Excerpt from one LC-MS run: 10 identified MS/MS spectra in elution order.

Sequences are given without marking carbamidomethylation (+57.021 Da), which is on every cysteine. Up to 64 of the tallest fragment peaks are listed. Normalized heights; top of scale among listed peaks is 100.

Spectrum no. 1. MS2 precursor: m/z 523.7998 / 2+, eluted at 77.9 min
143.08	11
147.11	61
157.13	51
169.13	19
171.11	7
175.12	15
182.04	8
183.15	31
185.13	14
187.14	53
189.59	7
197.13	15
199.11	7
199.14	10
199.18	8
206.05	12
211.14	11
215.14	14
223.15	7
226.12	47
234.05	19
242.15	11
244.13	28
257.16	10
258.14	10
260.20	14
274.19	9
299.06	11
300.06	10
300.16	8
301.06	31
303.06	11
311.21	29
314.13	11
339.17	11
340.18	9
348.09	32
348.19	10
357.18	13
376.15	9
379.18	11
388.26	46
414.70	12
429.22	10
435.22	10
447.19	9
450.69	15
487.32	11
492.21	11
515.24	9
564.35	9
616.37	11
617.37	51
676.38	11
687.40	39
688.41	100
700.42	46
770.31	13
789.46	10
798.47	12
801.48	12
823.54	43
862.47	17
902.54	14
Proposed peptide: LADM[Oxidation]LVLQK
How sure: firm
Intensity explained: 20%; Source protein: EVE domain-containing protein (B9G79_12240, A0A1Z3N9Y1)
Fragment ions: 147.11 [y1], 388.26 [y3], 487.32 [y4], 862.47 [y7], 185.13 [b2], 300.16 [b3], 447.19 [b4], 257.16 [y2-18], 258.14 [y2-17], 798.47 [y7-64], 157.13 [a2]

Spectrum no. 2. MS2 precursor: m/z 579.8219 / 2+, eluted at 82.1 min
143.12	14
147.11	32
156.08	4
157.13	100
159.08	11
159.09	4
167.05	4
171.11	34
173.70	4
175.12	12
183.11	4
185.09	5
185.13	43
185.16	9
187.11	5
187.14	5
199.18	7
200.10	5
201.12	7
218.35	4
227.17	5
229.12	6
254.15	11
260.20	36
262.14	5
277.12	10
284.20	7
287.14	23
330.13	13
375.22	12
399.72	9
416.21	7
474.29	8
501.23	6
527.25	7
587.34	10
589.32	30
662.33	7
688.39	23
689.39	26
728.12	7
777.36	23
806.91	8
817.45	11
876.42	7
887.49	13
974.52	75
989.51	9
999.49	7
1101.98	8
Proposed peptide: AISAQVDVDIK
How sure: firm
Intensity explained: 62%; Source protein: Type 2 DNA topoisomerase 6 subunit B (top6B, A0A150WNL2)
Fragment ions: 147.11 [y1], 260.20 [y2], 375.22 [y3], 474.29 [y4], 589.32 [y5], 688.39 [y6], 887.49 [y8], 974.52 [y9], 185.13 [b2], 399.72 [y7-18^2], 254.15 [b3-18], 157.13 [a2], 159.08 [internal SA], 183.11 [internal IS-18], 200.10 [internal AQ], 201.12 [internal IS], 229.12 [internal DI], 287.14 [internal SAQ], 330.13 [internal DVD]

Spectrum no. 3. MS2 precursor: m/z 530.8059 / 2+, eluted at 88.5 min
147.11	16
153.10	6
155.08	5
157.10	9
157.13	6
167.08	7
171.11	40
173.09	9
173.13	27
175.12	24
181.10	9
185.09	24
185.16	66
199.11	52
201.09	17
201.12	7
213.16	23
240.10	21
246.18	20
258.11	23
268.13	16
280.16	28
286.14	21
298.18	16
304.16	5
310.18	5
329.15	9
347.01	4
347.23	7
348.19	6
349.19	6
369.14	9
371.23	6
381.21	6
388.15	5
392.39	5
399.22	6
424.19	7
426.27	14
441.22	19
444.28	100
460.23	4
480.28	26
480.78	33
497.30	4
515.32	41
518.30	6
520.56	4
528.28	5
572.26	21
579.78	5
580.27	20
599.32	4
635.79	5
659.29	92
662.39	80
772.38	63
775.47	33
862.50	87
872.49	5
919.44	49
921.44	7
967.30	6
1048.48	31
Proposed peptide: TPSLFAPTVK
How sure: firm
Intensity explained: 53%; Source protein: PilC bacterial type II secretion system protein (pilC, Q6MMW2)
Fragment ions: 147.11 [y1], 246.18 [y2], 347.23 [y3], 444.28 [y4], 515.32 [y5], 662.39 [y6], 775.47 [y7], 862.50 [y8], 480.28 [y9^2], 199.11 [b2], 286.14 [b3], 426.27 [y4-18], 497.30 [y5-18], 181.10 [b2-18], 268.13 [b3-18], 381.21 [b4-18], 528.28 [b5-18], 599.32 [b6-18], 171.11 [a2], 157.10 [internal PS-28], 167.08 [internal PS-18], 173.13 [internal SL-28], 185.09 [internal PS], 201.12 [internal SL], 280.16 [internal PSL-18], 298.18 [internal PSL], 348.19 [internal SLF]
Likely also present: VLAEQEFLSMHER, 3+, precursor 530.26. Ions: 175.12 [y1], 213.16 [b2], 304.16 [y2], 441.22 [y3], 572.26 [y4], 659.29 [y5], 772.38 [y6], 919.44 [y7]

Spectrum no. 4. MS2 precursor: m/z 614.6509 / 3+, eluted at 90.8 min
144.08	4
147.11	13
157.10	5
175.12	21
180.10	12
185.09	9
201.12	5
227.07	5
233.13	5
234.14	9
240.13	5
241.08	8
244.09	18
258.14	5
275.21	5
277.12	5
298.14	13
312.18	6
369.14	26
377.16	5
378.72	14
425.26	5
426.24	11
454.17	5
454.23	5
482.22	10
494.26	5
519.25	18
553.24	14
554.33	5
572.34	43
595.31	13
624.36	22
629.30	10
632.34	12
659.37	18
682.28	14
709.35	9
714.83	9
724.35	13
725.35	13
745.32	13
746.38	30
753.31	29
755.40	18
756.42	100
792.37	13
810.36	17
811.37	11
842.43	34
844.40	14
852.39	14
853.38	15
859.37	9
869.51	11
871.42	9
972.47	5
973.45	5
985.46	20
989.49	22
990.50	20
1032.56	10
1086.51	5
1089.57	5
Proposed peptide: LM[Oxidation]DAVTYYLPSPAEKK
How sure: good
Intensity explained: 33%; Source protein: Elongation factor G 2 (fusA2, Q6MP77)
Fragment ions: 147.11 [y1], 275.21 [y2], 572.34 [y5], 659.37 [y6], 756.42 [y7], 378.72 [y7^2], 869.51 [y8], 1032.56 [y9], 810.36 [b7], 1086.51 [b9], 554.33 [y5-18], 629.30 [b6-18], 792.37 [b7-18], 233.13 [a2], 298.14 [internal PAE], 482.22 [internal PSPAE]
Likely also present: HSDNVEAVFSMAQIHR, 3+, precursor 614.30. Ions: 175.12 [y1], 312.18 [y2], 425.26 [y3], 454.17 [b4], 624.36 [y5], 682.28 [b6], 753.31 [b7], 755.40 [y6], 842.43 [y7], 852.39 [b8]

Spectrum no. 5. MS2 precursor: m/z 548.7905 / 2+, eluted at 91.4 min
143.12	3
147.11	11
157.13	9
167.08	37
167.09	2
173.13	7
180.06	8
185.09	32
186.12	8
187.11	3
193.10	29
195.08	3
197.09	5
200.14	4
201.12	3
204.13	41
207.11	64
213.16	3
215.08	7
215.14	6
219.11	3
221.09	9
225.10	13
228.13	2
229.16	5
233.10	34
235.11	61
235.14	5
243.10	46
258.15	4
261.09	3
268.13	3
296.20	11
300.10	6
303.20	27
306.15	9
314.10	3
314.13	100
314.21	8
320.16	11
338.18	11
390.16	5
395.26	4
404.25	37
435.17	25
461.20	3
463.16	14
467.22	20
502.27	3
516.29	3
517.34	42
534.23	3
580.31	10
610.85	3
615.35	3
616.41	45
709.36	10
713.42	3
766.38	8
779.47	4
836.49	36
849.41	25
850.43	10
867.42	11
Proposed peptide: EMGYVLTVGK
How sure: firm
Intensity explained: 35%; Source protein: TolR protein (B9G79_14320, A0A1Z3NB33)
Fragment ions: 147.11 [y1], 204.13 [y2], 303.20 [y3], 404.25 [y4], 517.34 [y5], 616.41 [y6], 779.47 [y7], 836.49 [y8], 261.09 [b2], 186.12 [y2-18], 187.11 [y2-17], 300.10 [b3-18], 463.16 [b4-18], 233.10 [a2], 258.15 [internal TVG], 296.20 [internal VLT-18], 314.21 [internal VLT], 320.16 [internal GYV]

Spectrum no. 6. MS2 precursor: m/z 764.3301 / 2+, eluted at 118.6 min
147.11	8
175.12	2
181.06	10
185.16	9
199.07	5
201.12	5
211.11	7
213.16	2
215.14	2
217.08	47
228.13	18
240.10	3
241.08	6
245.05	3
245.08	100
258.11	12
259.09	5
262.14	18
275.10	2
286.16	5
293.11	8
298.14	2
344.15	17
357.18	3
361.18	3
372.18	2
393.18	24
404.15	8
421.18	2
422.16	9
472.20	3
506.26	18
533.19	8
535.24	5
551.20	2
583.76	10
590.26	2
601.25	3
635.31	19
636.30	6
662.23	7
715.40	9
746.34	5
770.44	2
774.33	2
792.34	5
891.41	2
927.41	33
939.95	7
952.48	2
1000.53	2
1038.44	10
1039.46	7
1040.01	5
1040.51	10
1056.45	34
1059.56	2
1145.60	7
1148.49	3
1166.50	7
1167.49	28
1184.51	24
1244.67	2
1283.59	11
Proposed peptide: DEVQEYEELMDK
How sure: firm
Intensity explained: 77%; Source protein: Microtubule-binding protein (B9G79_12885, A0A1Z3NAC3)
Fragment ions: 147.11 [y1], 262.14 [y2], 393.18 [y3], 506.26 [y4], 635.31 [y5], 927.41 [y7], 1056.45 [y8], 1184.51 [y9], 1283.59 [y10], 245.08 [b2], 344.15 [b3], 472.20 [b4], 601.25 [b5], 746.34 [y6-18], 1038.44 [y8-18], 1166.50 [y9-18], 1167.49 [y9-17], 583.76 [y9-18^2], 217.08 [a2], 228.13 [internal VQ], 240.10 [internal QE-18], 241.08 [internal EE-18], 258.11 [internal QE], 259.09 [internal EE], 275.10 [internal EY-18], 293.11 [internal EY], 357.18 [internal EVQ], 372.18 [internal EEL], 404.15 [internal EYE-18], 422.16 [internal EYE], 535.24 [internal YEEL], 551.20 [internal EYEE]

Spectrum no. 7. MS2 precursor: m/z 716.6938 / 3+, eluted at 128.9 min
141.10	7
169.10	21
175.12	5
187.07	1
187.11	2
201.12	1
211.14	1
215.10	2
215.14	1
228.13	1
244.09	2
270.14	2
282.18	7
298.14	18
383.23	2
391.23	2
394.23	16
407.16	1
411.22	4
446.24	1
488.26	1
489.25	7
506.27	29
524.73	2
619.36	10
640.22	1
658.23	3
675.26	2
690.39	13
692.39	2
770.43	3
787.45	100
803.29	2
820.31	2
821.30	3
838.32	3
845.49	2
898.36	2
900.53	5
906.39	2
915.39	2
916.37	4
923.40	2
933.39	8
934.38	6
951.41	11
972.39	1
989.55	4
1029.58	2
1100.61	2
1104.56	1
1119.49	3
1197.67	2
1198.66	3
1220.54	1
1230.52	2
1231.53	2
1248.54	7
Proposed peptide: GEGTSNEYLPAEIPALPSFR
How sure: firm
Intensity explained: 88%; Source protein: AMP nucleosidase (B9G79_12580, A0A1Z3NA88)
Fragment ions: 175.12 [y1], 506.27 [y4], 619.36 [y5], 690.39 [y6], 787.45 [y7], 394.23 [y7^2], 900.53 [y8], 1029.58 [y9], 1100.61 [y10], 1197.67 [y11], 187.07 [b2], 244.09 [b3], 675.26 [b7], 838.32 [b8], 951.41 [b9], 1119.49 [b11], 1248.54 [b12], 488.26 [y4-18], 489.25 [y4-17], 770.43 [y7-17], 658.23 [b7-17], 820.31 [b8-18], 821.30 [b8-17], 933.39 [b9-18], 934.38 [b9-17], 1230.52 [b12-18], 1220.54 [a12], 141.10 [internal PA-28], 169.10 [internal PA], 211.14 [internal LP], 282.18 [internal LPA], 298.14 [internal PAE], 407.16 [internal NEY], 411.22 [internal LPAE], 1198.66 [y11 M+1], 1231.53 [b12-18 M+1]

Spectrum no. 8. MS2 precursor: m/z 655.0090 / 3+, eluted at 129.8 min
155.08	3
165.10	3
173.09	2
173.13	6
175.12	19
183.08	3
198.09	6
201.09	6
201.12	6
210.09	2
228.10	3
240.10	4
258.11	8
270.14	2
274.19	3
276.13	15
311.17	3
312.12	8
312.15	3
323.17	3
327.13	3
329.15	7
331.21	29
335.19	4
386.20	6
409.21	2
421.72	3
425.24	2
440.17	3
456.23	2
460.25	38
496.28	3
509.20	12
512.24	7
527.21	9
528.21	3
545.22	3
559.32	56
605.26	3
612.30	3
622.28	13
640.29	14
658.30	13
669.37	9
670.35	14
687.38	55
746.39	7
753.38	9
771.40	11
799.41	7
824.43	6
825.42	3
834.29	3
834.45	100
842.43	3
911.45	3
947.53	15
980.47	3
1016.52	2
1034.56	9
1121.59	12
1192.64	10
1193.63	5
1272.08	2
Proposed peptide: EAEQSILASSLFQVEGVR
How sure: firm
Intensity explained: 78%; Source protein: Scaffold protein Nfu/NifU N-terminal domain-containing protein (B9G79_17365, A0A1Z3NCK2)
Fragment ions: 175.12 [y1], 274.19 [y2], 331.21 [y3], 460.25 [y4], 559.32 [y5], 687.38 [y6], 834.45 [y7], 947.53 [y8], 1034.56 [y9], 1121.59 [y10], 1192.64 [y11], 201.09 [b2], 545.22 [b5], 658.30 [b6], 842.43 [b8], 669.37 [y6-18], 670.35 [y6-17], 335.19 [y6-18^2], 409.21 [y7-17^2], 183.08 [b2-18], 312.12 [b3-18], 440.17 [b4-18], 527.21 [b5-18], 640.29 [b6-18], 753.38 [b7-18], 911.45 [b9-18], 173.09 [a2], 173.13 [internal SI-28], 201.12 [internal SI], 240.10 [internal EQ-18], 258.11 [internal EQ], 276.13 [internal FQ], 329.15 [internal AEQ]

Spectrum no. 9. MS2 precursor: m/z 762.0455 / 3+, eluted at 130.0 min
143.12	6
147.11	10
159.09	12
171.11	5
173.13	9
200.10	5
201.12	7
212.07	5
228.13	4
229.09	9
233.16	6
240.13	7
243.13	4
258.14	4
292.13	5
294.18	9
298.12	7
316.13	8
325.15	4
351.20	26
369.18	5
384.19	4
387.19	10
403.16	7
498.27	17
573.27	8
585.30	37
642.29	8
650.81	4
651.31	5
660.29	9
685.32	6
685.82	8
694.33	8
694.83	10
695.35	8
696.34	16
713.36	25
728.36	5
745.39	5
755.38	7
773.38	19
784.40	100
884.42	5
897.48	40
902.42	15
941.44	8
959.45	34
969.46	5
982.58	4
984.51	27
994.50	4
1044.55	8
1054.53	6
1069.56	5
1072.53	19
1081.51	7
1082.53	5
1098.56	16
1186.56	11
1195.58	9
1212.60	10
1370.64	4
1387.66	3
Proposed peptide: KEEWSLEGLNNSLAQSFGFK
How sure: firm
Intensity explained: 90%; Source protein: Protein translocase subunit SecA (secA, Q6MR29)
Fragment ions: 147.11 [y1], 294.18 [y2], 351.20 [y3], 498.27 [y4], 585.30 [y5], 713.36 [y6], 784.40 [y7], 897.48 [y8], 984.51 [y9], 1098.56 [y10], 1212.60 [y11], 258.14 [b2], 387.19 [b3], 573.27 [b4], 660.29 [b5], 773.38 [b6], 902.42 [b7], 959.45 [b8], 1072.53 [b9], 1186.56 [b10], 650.81 [b11^2], 1387.66 [b12], 694.33 [b12^2], 695.35 [y6-18], 696.34 [y6-17], 384.19 [y7-17^2], 1195.58 [y11-17], 240.13 [b2-18], 369.18 [b3-18], 642.29 [b5-18], 755.38 [b6-18], 884.42 [b7-18], 941.44 [b8-18], 1054.53 [b9-18], 685.32 [b12-18^2], 685.82 [b12-17^2], 745.39 [a6], 143.12 [internal GL-28], 171.11 [internal GL], 173.13 [internal SL-28], 200.10 [internal AQ], 201.12 [internal SL], 228.13 [internal LN], 229.09 [internal NN], 243.13 [internal LE], 292.13 [internal SFG], 316.13 [internal EW], 403.16 [internal EWS], 159.09 [immonium W], 651.31 [b11^2 M+1], 694.83 [b12^2 M+1]

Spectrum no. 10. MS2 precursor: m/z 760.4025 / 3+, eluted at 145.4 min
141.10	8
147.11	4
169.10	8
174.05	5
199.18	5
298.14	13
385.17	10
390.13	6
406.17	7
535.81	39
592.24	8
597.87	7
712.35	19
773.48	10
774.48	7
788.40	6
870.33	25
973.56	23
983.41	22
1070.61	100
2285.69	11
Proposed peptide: MEEFFGEILIPAESVVELVK
How sure: good
Intensity explained: 78%; Source protein: Transcription termination/antitermination protein NusG (nusG, A0A162GHP5)
Fragment ions: 147.11 [y1], 773.48 [y7], 973.56 [y9], 1070.61 [y10], 535.81 [y10^2], 390.13 [b3], 870.33 [b7], 983.41 [b8], 141.10 [internal PA-28], 169.10 [internal PA], 298.14 [internal PAE], 385.17 [internal PAES]

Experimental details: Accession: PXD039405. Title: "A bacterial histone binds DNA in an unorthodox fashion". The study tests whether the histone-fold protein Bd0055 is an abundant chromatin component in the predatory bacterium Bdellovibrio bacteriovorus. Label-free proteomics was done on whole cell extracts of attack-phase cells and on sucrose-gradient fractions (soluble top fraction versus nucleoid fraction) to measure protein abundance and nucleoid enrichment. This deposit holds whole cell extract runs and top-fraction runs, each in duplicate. Sample details: organism: Bdellovibrio bacteriovorus; material: cells; extract: whole cell extract; method: Q Exactive, HCD, 120 min gradient. Cleavage enzyme: trypsin. Which fragmentation method? HCD.